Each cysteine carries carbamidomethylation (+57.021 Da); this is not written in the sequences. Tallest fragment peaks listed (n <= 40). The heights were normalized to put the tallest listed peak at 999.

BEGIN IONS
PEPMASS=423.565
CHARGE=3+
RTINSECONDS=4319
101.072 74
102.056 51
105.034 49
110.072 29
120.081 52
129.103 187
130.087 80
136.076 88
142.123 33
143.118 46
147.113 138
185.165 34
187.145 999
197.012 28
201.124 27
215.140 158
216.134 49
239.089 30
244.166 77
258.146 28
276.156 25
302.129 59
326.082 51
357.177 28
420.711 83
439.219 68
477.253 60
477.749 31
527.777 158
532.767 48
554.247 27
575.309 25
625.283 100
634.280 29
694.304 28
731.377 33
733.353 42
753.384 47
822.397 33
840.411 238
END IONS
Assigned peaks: 102.06 imm E; 129.10 y1-H2O; 130.09 y1-NH3; 136.08 imm Y; 147.11 y1; 187.15 a2; 201.12 int LS; 215.14 b2; 216.13 int SK; 258.15 y2-H2O; 276.16 y2; 420.71 y7++; 439.22 y3; 477.25 y8++; 527.78 y9++; 554.25 y4; 575.31 y10-H2O++; 625.28 y5; 753.38 y6; 822.40 y7-H2O; 840.41 y7
Top candidate: TLTLSKADYEK (near certain, 99%)
PTMs: none; Elemental formula: C56H93N13O20; Monoisotopic mass: 1267.6660 Da; Bond coverage: 9 of 10; Precursor neutral mass: 1267.673 Da; Order taken from the database: T1-L2

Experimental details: Species sampled: Homo sapiens. Sample details: material: colorectal tissue, microdissected cells (FFPE); clinical group: normal mucosa. Acquired with HCD fragmentation.